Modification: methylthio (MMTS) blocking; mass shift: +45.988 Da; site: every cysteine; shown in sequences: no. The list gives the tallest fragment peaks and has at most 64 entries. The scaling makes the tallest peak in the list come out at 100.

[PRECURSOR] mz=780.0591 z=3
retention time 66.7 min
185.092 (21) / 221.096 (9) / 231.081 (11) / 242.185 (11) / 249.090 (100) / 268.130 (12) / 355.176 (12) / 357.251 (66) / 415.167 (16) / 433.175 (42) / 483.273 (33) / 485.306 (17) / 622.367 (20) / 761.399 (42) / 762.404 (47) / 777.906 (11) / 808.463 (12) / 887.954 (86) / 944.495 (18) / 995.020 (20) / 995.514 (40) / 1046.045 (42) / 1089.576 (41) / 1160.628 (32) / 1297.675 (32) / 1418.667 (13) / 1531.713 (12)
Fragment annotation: 185.09 b_2-CH4SO; 221.10 a_2; 231.08 b_2-H2O; 242.19 y_2-H2O; 249.09 b_2; 357.25 y_3; 433.18 b_4-H2O; 485.31 y_5; 622.37 y_6; 777.91 y_16++; 808.46 y_8; 887.95 y_18++; 944.50 y_19++; 995.02 y_20++; 995.51 y_20++ isotope; 1089.58 y_11; 1160.63 y_12; 1297.68 y_13
Candidates, best first:
#1 M[Oxidation]TTTIGYGSLHAGSHSVHGAPLK, 99%
Mods: oxidation on M1
Calculated mass: 2337.1536 Da
Explained intensity: 72%
Bond coverage: 12 of 22
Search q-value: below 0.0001
From protein: Transketolase 1 (TKL1, P23254)
Location: 246-268
Precursor neutral mass: 2337.155 Da
Stretches of unproven order: M1-T2, G6-Y7, G8-L10, G13-H15, S16-V17, G19-A20, P21-K23

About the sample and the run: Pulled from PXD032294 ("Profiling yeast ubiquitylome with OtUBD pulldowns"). The biological source of the sample is Saccharomyces cerevisiae. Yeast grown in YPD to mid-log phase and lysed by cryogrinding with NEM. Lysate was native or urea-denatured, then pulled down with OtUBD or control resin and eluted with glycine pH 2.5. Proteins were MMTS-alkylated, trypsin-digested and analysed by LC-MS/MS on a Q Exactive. Experimental condition: material: whole cell lysate, affinity pulldown eluate; medium: YPD; time: mid-exponential phase. enzyme=trypsin. The instrument used was Q Exactive.